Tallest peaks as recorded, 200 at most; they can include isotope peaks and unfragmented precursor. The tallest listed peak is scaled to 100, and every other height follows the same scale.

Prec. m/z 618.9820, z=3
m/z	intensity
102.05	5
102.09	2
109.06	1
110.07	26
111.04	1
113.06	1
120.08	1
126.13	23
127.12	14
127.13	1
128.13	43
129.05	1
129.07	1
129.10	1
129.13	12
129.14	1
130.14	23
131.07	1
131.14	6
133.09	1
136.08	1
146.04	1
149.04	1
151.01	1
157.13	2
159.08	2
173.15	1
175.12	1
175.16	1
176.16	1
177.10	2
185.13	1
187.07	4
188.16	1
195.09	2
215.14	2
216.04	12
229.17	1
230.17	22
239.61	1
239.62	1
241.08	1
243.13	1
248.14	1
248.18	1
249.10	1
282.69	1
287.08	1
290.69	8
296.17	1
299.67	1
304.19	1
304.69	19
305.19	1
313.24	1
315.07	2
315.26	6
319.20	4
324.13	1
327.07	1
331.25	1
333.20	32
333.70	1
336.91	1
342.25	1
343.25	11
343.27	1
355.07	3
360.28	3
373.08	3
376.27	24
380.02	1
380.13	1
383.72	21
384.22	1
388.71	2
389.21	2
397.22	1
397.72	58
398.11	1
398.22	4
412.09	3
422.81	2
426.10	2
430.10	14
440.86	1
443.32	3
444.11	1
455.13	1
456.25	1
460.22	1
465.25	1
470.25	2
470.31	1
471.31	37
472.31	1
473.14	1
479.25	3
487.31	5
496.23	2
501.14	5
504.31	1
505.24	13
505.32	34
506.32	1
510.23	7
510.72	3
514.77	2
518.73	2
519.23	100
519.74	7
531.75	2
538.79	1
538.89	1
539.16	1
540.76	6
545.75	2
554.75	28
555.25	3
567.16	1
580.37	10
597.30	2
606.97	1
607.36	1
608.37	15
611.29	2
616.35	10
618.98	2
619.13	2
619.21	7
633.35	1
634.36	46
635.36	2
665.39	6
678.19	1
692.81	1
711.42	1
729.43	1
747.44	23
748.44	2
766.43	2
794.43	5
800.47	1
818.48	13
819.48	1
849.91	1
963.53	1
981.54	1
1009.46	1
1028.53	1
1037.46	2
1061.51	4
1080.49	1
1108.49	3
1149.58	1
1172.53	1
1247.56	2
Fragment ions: E immonium 102.05, H immonium 110.07, reporter 126.13, reporter 127.12, reporter 127.13, reporter 128.13, reporter 129.13, reporter 129.14, reporter 130.14, reporter 131.14, Y immonium 136.08, int(AL-CO) 157.13, int(GE-CO) 159.08, int(AL) 185.13, int(GE) 187.07, int(HG) 195.09, int(LE-CO) 215.14, Y(ph) immonium 216.04, intact tag 230.17, int(LE) 243.13, int(Y[Phospho]A-CO) 287.08, b3-NH3^2+ 296.17, b3^2+ 304.69, b3^2+ iso1 305.19, int(Y[Phospho]A) 315.07, a1 315.26, int(HGE) 324.13, b4^2+ 333.20, b4^2+ iso1 333.70, b1 343.25, int(EY[Phospho]-H2O) 355.07, int(EY[Phospho]) 373.08, y1 376.27, b5-H2O^2+ 388.71, b5-NH3^2+ 389.21, b5^2+ 397.72, b5^2+ iso1 398.22, int(GEY[Phospho]-H2O) 412.09, int(EY[Phospho]A-H2O) 426.10, int(GEY[Phospho]) 430.10, a2 443.32, int(EY[Phospho]A) 444.11, b2 471.31, b2 iso1 472.31, y2-H2O 487.31, int(GEY[Phospho]A) 501.14, y2 505.32, y2 iso1 506.32, b6-H2O^2+ 510.23, b6-NH3^2+ 510.72, b6^2+ 519.23, b6^2+ iso1 519.74, b7-H2O^2+ 545.75, b7^2+ 554.75, b7^2+ iso1 555.25, int(HGEY[Phospho]) 567.16, a3 580.37, b3 608.37, b8^2+ 611.29, y3-H2O 616.35, prec^3+ 618.98, y3 634.36, y3 iso1 635.36, b4 665.39, y9^2+ 692.81, y4-H2O 729.43, y4 747.44, y4 iso1 748.44, a5 766.43, b5 794.43, y5-H2O 800.47, y5 818.48, y5 iso1 819.48, a6 1009.46, b6 1037.46, y6 1061.51, b7 1108.49, y7-H2O 1172.53, y8 1247.56
Sequence: [TMT6plex]-IQHGEY[Phospho]ALEEK[TMT6plex]
Certainty: 0.99
Also possible: none
Molecular formula: C74[13C]8H130N17[15N]2O27P; Monoisotopic mass: 1853.9330 Da; Precursor error: -4.8 ppm; Share of listed intensity explained: 86%; Backbone bonds with an ion: 10 of 10; Protein: Rho guanine nucleotide exchange factor 33 (Arhgef33, Q8BW86); Species: Mus musculus; Order taken from the database: none

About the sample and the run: Organism of origin: Mus musculus. Conditions of this sample: method: TMT labelled, phosphopeptide enrichment, LC-MS/MS; extract: phosphotyrosine enrichment. The digesting enzyme was trypsin. Fragmentation method: HCD.